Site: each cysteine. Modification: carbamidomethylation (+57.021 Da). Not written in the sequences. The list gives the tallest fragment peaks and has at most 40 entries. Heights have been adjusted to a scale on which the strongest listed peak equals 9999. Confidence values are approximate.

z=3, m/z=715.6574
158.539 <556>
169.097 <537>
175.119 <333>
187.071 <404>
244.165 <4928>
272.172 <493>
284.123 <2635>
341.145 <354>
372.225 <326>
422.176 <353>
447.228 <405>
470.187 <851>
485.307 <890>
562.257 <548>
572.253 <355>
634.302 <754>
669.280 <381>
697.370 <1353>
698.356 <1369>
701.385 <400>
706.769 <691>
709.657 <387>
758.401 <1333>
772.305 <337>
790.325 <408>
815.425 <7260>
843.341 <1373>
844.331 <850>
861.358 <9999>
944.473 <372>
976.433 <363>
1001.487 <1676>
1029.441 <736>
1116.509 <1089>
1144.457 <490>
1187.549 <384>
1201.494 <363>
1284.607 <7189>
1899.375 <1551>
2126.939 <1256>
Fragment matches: 244.165: y2 +PK; 372.225: y3 +Q; 485.307: y4 +L; 701.385: y6 +SE; 758.401: y7 +G; 815.425: y8 +G; 944.473: y9 +E; 1001.487: y10 +G; 1116.509: y11 +D; 1187.549: y12 +A; 1284.607: y13 +P; 790.325: b7; 861.358: b8 +A; 1029.441: b10 +PA; 1144.457: b11 +D; 1201.494: b12 +G; 634.302: y13-NH3^2; 470.187: b4-NH3; 772.305: b7-H2O; 843.341: b8-H2O; 844.331: b8-NH3; 422.176: b8-H2O^2; 709.657: prec-H2O^3; 169.097: internal-AP; 187.071: internal-AD; 284.123: internal-PAD; 341.145: internal-PADG
Rank 1: KDENESSAPADGEGGSELQPK
P(correct): 0.99
Calculated monoisotopic mass: 2143.9505 Da
Precursor mass error: -0.1 ppm
Cleavages seen: 12 of 20
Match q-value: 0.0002
Order taken from the database: K1-S7, S16-E17, P20-K21

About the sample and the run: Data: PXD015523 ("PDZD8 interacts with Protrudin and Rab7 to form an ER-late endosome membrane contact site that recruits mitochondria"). The sample comes from Homo sapiens. The study identifies interaction partners of the ER protein PDZD8 and of Protrudin (ZFYVE27) to characterise an ER–late endosome membrane contact site. Endogenous proteins were immunoprecipitated from crosslinked HCT116 cells with anti-PDZD8 or anti-Protrudin antibodies, or without antibody as control, in three biological replicates each, and analysed by label-free mass spectrometry. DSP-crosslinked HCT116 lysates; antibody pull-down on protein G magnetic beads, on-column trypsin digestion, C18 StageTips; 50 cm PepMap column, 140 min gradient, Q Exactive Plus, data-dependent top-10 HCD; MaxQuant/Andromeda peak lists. Experimental condition: strain: HCT116; material: cells; treatment: DSP crosslinking; extract: immunoprecipitation, on-bead tryptic digest. The proteins underwent trypsin digestion. Acquisition was done on Q Exactive Plus. Fragment peaks have been charge-reduced to 1+ wherever their charge could be determined.